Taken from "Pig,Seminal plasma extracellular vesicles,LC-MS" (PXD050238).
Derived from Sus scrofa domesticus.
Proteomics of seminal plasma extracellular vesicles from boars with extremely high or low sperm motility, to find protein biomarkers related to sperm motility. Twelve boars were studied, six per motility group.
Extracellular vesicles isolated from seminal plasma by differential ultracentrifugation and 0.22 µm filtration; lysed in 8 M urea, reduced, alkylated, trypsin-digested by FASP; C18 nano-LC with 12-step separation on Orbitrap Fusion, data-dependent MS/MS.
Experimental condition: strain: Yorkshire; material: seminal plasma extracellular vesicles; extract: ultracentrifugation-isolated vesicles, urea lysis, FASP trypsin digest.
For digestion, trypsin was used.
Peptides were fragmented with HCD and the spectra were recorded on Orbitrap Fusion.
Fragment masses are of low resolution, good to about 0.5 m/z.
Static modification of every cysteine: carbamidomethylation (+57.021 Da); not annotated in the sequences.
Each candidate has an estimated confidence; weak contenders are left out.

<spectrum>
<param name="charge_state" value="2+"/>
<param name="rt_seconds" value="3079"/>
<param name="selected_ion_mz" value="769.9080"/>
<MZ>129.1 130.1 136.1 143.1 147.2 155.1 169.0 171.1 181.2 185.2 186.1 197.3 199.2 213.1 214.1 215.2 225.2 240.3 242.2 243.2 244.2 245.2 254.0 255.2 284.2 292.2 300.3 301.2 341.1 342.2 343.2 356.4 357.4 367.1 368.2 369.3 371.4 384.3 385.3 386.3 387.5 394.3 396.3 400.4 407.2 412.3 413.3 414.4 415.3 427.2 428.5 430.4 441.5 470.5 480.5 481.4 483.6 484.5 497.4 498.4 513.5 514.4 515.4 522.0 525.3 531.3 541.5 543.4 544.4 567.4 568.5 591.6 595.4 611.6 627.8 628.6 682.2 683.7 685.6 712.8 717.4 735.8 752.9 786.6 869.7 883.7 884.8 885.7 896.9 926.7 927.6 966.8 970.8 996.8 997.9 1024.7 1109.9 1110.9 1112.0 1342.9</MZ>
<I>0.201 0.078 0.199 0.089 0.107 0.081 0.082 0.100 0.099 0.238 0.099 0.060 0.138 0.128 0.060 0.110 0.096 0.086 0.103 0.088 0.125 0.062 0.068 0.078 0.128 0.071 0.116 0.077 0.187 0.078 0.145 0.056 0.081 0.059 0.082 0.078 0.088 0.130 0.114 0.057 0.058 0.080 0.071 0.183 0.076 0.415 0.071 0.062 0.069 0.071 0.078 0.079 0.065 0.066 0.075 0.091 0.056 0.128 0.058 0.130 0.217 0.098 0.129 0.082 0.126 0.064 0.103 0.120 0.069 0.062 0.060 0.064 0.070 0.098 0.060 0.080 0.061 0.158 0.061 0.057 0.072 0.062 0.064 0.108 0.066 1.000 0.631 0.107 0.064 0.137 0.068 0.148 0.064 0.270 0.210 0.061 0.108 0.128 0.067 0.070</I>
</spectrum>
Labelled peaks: 147.2 -> y1 +K | 343.2 -> y3 +PV | 400.4 -> y4 +G | 513.5 -> y5 +L | 628.6 -> y6 +D | 685.6 -> y7 +G | 786.6 -> y8 +T | 883.7 -> y9 +P | 996.8 -> y10 +L | 1109.9 -> y11 +L | 430.4 -> b5 | 543.4 -> b6 +L | 611.6 -> y6-NH3 | 284.2 -> b3-H2O | 341.1 -> b4-H2O | 412.3 -> b5-H2O | 525.3 -> b6-H2O | 515.4 -> a6 | 413.3 -> b5-H2O iso1 | 514.4 -> y5 iso1 | 884.8 -> y9 iso1 | 997.9 -> y10 iso1
Top hit: EGDGALLPTGDLGPVK
Probability: 99%
Close rivals: none
Mods: none; Formula: C67H111N17O24; Theoretical neutral mass: 1537.7988 Da; Matched intensity: 40%; Backbone bonds with an ion: 10 of 15; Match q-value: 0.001; Precursor neutral mass: 1537.801 Da